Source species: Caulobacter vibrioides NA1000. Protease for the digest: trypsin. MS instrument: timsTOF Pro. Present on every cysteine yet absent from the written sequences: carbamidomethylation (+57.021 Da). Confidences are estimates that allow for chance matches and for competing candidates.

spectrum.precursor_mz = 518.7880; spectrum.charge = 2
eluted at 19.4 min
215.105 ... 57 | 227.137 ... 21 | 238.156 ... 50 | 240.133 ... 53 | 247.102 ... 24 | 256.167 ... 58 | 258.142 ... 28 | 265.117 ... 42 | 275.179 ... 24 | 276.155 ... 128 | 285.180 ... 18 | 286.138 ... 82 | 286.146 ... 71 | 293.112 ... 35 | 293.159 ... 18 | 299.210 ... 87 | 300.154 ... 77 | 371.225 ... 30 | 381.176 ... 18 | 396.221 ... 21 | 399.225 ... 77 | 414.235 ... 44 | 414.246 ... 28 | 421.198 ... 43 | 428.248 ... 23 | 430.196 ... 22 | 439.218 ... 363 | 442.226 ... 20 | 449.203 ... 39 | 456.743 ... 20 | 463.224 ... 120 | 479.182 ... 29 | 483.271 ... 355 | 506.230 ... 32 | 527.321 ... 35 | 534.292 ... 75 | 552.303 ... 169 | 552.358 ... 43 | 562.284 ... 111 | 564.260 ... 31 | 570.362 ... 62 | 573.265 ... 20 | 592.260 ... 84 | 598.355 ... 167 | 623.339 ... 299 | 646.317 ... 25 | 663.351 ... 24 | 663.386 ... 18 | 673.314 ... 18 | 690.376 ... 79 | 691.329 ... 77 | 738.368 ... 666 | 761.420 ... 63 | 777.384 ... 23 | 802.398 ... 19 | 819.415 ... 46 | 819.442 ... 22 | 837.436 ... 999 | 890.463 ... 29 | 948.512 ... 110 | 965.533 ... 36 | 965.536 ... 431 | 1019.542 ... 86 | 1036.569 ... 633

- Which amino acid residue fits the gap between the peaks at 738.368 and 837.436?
  Gap 99.068: valine (V), residue mass 99.068.

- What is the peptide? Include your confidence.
    AKVDALYEK - 99%

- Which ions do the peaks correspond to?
  258.142 y2-H2O+; 265.117 int YE-CO; 276.155 y2+; 286.138 int VDA; 293.112 int YE; 299.210 b3+; 300.154 int DAL; 396.221 b4-H2O+; 399.225 int VDAL; 414.235 b4+; 439.218 y3+; 483.271 y8++; 534.292 y4-H2O+; 552.303 y4+; 570.362 a6+; 598.355 b6+; 623.339 y5+; 738.368 y6+; 761.420 b7+; 837.436 y7+; 890.463 b8+; 948.512 y8-NH3+; 965.533 y8+; 1036.569 precursor+

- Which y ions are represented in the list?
  y2, y3, y4, y5, y6, y7 and y8.